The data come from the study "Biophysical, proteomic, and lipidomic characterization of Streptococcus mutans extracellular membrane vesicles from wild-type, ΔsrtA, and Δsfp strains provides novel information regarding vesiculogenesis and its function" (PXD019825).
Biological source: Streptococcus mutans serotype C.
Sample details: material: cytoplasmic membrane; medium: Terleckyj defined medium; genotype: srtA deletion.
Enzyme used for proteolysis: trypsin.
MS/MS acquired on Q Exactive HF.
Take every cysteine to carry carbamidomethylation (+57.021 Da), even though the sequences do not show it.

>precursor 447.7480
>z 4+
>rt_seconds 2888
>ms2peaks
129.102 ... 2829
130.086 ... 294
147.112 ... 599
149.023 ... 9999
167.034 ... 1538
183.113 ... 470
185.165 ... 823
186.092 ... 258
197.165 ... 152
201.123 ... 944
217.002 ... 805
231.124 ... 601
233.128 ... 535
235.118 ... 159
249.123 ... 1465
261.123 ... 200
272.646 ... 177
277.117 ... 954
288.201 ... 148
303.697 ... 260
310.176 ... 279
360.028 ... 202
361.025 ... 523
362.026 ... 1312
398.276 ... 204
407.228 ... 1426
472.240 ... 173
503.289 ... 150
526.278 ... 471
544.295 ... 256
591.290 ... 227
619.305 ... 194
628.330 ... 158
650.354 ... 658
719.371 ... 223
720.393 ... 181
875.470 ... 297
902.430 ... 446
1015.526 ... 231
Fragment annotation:
| m/z | ion |
|---|---|
| 147.112 | y1 +K |
| 310.176 | y2 +Y |
| 407.228 | y3 +P |
| 544.295 | y4 +H |
| 272.646 | y4(2+) |
| 902.430 | y7 +DDK |
| 1015.526 | y8 +L |
| 650.354 | y11(2+) +GVK |
| 277.117 | b2 +FE |
| 129.102 | y1-18 |
| 130.086 | y1-17 |
| 526.278 | y4-18 |
| 249.123 | a2 |
| 398.276 | int. IGVK |
| 472.240 | int. KLDD |
Best match: FEVIGVKLDDKHPYK
Posterior probability: 99%
Alternatives: none in contention
PTMs: none
Formula: C84H130N20O23
Theoretical neutral mass: 1786.9618 Da
Mass error: +0.6 ppm
Explained intensity: 34%
Cleavages seen: 8 of 14
Source protein: DUF4230 domain-containing protein (IGS65_009365, A0AAX1K285)
Measured neutral mass: 1786.963 Da